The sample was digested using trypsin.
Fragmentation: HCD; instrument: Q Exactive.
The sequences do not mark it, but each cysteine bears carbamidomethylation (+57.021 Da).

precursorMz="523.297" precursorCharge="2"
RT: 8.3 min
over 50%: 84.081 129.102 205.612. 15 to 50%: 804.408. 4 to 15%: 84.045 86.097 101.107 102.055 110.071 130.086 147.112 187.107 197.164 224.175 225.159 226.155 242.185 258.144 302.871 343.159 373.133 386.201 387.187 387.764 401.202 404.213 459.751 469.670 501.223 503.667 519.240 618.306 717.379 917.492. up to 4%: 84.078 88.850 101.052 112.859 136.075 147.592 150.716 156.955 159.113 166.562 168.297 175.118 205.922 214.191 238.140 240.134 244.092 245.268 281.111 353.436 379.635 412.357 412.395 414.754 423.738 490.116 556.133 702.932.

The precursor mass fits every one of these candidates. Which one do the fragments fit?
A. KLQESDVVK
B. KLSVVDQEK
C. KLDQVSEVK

Result: B, KLSVVDQEK. Number of matched b and y ions: 4 for A, 8 for B and 4 for C.

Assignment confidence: 99%
Labelled peaks: imm(E-H2O) 84.045 | imm(K-NH3) 84.081 | imm(L/I) 86.097 | a1 101.107 | imm(E) 102.055 | y1-H2O 129.102 | y1-NH3 130.086 | y1 147.112 | a2 214.191 | b2-H2O 224.175 | b2-NH3 225.159 | b2 242.185 | y2-H2O 258.144 | int. VDQ 343.159 | int. DQE 373.133 | y3-H2O 386.201 | y3-NH3 387.187 | int. SVVD 401.202 | y3 404.213 | y4 519.240 | y5 618.306 | y6 717.379 | y7 804.408 | y8 917.492